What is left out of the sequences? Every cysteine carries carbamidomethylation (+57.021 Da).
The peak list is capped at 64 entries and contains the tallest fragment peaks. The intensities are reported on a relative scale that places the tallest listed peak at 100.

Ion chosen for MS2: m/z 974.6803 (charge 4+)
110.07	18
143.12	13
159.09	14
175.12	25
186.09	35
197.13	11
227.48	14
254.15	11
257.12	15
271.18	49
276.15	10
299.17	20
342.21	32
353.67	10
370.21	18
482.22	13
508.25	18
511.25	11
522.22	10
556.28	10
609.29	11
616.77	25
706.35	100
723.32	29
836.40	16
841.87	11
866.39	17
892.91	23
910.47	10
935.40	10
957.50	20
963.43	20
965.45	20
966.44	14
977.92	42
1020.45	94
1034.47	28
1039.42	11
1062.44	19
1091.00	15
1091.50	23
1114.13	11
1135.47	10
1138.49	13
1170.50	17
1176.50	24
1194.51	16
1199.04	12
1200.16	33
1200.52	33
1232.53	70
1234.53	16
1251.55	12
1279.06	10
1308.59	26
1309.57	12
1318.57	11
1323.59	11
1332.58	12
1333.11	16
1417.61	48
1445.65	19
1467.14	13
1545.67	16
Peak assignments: 110.07 Imm-H | 159.09 Imm-W | 175.12 y1+ | 186.09 b3+ | 271.18 a4+ | 299.17 b4+ | 342.21 a5+ | 353.67 y6++ | 370.21 b5+ | 482.22 y8++ | 508.25 y4+ | 556.28 b6+ | 609.29 y5+ | 616.77 y11++ | 706.35 y6+ | 841.87 y16++ | 866.39 y7+ | 963.43 y8+ | 977.92 y19++ | 1020.45 y9+ | 1034.47 y20++ | 1091.00 y21++ | 1091.50 y21++ isotope | 1114.13 y31+++ | 1135.47 y10+ | 1199.04 y23++ | 1232.53 y11+ | 1234.53 b12-H2O+ | 1279.06 y24++ | 1323.59 b26-H2O++ | 1332.58 b26++ | 1417.61 y14+ | 1467.14 b29++ | 1545.67 y15+
Sequence: GAGLAWGVHDCQSCSELLGNTHQGGAPDGPCPTGFER, 99%
PTMs: only the fixed ones
Theoretical neutral mass: 3894.6897 Da
Precursor mass error: +0.6 ppm
Share of listed intensity explained: 64%
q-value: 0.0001
From protein: Latent-transforming growth factor beta-binding protein 4 (LTBP4, G3MZT8)

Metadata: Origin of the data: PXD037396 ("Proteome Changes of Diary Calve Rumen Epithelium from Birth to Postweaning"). Organism(s): Bos taurus. The proteins underwent trypsin digestion. Peptides were fragmented with HCD and the spectra were recorded on Q Exactive HF.